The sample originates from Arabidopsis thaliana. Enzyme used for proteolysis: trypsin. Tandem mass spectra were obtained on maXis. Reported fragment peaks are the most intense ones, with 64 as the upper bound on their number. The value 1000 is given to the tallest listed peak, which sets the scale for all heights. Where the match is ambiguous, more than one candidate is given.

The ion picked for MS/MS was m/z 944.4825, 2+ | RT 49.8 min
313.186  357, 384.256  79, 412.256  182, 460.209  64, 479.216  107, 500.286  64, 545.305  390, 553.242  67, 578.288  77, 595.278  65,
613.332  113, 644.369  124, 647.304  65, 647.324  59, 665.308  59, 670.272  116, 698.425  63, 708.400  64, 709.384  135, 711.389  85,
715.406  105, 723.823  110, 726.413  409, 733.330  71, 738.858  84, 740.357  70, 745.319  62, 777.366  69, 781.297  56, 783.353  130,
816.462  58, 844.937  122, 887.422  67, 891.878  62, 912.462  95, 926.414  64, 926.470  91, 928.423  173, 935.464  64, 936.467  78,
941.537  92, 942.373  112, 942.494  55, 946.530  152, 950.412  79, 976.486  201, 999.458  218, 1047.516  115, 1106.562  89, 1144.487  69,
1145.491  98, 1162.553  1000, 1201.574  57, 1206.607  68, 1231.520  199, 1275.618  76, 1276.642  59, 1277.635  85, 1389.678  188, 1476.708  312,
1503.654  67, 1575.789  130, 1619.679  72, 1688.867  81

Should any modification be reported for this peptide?
Yes, the peptide is modified: deamidation on N8 and carbamidomethylation on C10.

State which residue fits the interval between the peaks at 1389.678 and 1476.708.
The spacing comes out at 87.030. That corresponds to serine (S), residue mass 87.032.

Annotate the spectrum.
* 313.186 = b3
* 412.256 = b4
* 545.305 = y5
* 613.332 = b6
* 644.369 = y6
* 708.400 = b7-H2O
* 709.384 = b7-NH3
* 715.406 = y7
* 726.413 = b7
* 738.858 = y14(2+)
* 816.462 = y8
* 844.937 = y16(2+)
* 912.462 = b9
* 935.464 = precursor-H2O(2+)
* 976.486 = y9
* 1047.516 = y10
* 1162.553 = y11
* 1275.618 = y12
* 1389.678 = y13
* 1476.708 = y14
* 1575.789 = y15
* 1688.867 = y16

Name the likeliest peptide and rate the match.
AQLVSNIN[Deamidated]AC[Carbamidomethyl]TAVGDVVR (prob. 99%)

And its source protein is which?
T-complex protein 1 subunit eta (CCT7, Q9SF16), residues 23 to 40.

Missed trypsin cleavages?
Zero.

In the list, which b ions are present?
b3, b4, b6, b7 and b9.

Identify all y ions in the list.
y5, y6, y7, y8, y9, y10, y11, y12, y13, y14, y15 and y16.